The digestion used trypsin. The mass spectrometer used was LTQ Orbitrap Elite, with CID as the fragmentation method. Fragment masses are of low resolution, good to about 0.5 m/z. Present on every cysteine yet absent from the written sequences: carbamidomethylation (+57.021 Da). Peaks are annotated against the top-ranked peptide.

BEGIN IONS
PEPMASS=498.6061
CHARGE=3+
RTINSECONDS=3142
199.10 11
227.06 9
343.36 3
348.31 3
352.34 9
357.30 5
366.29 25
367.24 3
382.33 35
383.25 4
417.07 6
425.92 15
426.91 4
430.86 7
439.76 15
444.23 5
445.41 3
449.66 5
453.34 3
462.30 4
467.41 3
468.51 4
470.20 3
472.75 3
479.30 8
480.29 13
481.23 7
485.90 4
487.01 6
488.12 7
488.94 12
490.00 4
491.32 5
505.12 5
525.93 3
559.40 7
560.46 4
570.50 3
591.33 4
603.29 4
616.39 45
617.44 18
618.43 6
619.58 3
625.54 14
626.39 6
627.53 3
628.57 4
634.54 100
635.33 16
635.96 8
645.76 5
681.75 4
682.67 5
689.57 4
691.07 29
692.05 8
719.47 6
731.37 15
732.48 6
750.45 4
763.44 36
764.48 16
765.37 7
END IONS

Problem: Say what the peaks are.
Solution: 444.23 (y4), 559.40 (y5 +D), 616.39 (y6 +G), 763.44 (y7 +F), 382.33 (y7++), 634.54 (y11++), 691.07 (y12++ +L), 227.06 (b2 +LL), 731.37 (b6), 366.29 (b6++), 439.76 (b7++ +F), 625.54 (y11-H2O++), 199.10 (a2), 617.44 (y6 M+1), 732.48 (b6 M+1), 764.48 (y7 M+1)

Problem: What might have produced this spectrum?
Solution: LLKCSEFGDAIIK
ID confidence: almost certain, 99%

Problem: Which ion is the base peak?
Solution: m/z 634.54 is identified as y11++, representing the last 11 residues (KCSEFGDAIIK), charge 2+.